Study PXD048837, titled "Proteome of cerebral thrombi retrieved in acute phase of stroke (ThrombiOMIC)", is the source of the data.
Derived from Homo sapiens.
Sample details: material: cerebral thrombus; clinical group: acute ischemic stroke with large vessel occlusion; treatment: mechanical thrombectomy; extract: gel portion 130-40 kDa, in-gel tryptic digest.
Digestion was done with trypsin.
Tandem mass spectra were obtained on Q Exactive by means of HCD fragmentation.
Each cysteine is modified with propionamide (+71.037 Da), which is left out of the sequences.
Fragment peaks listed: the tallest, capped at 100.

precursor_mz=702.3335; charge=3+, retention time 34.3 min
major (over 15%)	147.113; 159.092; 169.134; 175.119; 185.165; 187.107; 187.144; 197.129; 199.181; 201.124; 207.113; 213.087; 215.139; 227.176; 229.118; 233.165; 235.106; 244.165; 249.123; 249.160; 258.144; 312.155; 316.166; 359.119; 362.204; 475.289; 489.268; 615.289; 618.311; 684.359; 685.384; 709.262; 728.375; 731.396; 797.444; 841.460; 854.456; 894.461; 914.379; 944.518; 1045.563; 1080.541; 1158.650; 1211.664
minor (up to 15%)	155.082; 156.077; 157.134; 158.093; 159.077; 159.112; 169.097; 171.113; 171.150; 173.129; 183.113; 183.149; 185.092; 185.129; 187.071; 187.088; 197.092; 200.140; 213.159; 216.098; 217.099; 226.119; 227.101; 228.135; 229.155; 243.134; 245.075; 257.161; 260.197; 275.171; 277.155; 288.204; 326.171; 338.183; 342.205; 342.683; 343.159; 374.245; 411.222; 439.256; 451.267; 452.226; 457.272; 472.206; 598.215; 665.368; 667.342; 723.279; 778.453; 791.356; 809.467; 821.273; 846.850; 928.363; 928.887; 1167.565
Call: FSVVDENFSWYLEDNIK
Assignment confidence: 0.99
Elemental formula: C98H137N21O31; Intensity explained: 24%; Cleavages seen: 11 of 16; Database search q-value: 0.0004; Species: Homo sapiens; Precursor neutral mass: 2103.979 Da; Peptide ends: one end was not made by the enzyme
Fragment annotation:
147.113: y1+
159.092: immonium W
207.113: a2+
217.099: b2-H2O+
235.106: b2+
260.197: y2+
316.166: b3-H2O+
343.159: int. DNI
359.119: int. DEN
374.245: y3+
472.206: int. LEDN
489.268: y4+
618.311: y5+
731.396: y6+
791.356: b7+
894.461: y7+
1080.541: y8+
1167.565: y9+